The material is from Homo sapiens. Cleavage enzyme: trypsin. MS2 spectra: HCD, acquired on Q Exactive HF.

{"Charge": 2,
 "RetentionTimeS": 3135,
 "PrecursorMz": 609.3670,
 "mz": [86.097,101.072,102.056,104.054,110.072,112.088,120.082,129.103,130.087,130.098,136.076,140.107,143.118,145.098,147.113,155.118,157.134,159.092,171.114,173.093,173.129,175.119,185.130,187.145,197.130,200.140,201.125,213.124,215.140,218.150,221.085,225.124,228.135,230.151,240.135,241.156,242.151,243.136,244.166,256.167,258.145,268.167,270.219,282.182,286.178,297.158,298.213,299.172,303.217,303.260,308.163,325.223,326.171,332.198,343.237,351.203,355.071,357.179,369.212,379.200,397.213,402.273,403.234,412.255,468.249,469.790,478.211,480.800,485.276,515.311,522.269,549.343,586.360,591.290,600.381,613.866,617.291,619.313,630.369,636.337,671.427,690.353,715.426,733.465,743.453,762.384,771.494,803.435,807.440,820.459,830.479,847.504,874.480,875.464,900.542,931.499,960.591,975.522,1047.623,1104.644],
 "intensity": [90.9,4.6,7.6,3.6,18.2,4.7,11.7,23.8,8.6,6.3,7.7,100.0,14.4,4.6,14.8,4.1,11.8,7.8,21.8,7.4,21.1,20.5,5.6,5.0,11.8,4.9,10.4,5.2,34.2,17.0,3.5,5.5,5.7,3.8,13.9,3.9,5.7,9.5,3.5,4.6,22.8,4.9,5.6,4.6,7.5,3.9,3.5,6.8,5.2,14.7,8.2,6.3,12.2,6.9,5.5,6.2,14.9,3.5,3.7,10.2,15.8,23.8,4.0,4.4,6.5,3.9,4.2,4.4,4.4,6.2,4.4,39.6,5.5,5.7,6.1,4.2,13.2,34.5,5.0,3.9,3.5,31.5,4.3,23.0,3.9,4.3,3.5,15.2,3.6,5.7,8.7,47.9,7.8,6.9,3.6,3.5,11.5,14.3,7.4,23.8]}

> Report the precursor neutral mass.
1216.719 Da, found by subtracting 1.00728 from the m/z and multiplying the difference by 2.

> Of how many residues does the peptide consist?
It contains 10 residues.

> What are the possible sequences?
LGSLNK[Propionyl]FK[Propionyl]AK
Est. probability: 0.90

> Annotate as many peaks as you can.
147.113: y1, 218.150: y2, 402.273: y3, 549.343: y4, 733.465: y5, 847.504: y6, 960.591: y7, 480.800: y7 2+, 1047.623: y8, 1104.644: y9, 171.114: b2, 258.145: b3, 485.276: b5, 129.103: y1-H2O, 130.087: y1-NH3, 200.140: y2-H2O, 201.125: y2-NH3, 830.479: y6-NH3, 515.311: y8-H2O 2+, 240.135: b3-H2O, 468.249: b5-NH3, 143.118: a2, 230.151: a3, 403.234: internal FK[Propionyl]A, 412.255: internal LNK[Propionyl], 86.097: imm L/I, 120.082: imm F

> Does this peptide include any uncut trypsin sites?
There are none.